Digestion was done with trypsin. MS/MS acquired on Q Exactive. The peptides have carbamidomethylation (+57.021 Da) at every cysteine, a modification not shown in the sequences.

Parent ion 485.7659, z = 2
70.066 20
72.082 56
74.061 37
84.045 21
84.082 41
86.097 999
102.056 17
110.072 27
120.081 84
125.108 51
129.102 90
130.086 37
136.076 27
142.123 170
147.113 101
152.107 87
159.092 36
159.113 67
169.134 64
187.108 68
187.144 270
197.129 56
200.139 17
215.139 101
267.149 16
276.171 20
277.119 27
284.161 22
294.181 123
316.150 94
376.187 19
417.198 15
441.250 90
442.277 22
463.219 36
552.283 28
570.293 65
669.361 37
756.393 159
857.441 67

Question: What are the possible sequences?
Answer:
  LTSVEFFK, probability 0.99

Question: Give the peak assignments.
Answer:
imm L/I	86.097
a2+	187.144
y6+	756.393
y2+	294.181
y1+	147.113
b2+	215.139
int. SVE	316.150
y1-H2O+	129.102
y3+	441.250
imm F	120.081
int. SV	187.108
y7+	857.441
int. SV-CO	159.113
y4+	570.293
b2-H2O+	197.129
imm V	72.082
imm K-NH3	84.082
y1-NH3+	130.086
y5+	669.361
imm T	74.061
int. SVEF	463.219
y4-H2O+	552.283
int. EF	277.119
b3-H2O+	284.161
imm E-H2O	84.045
y2-H2O+	276.171
int. VEF	376.187
imm E	102.056
int. TSVE	417.198

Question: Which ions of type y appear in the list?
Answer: y1, y2, y3, y4, y5, y6 and y7.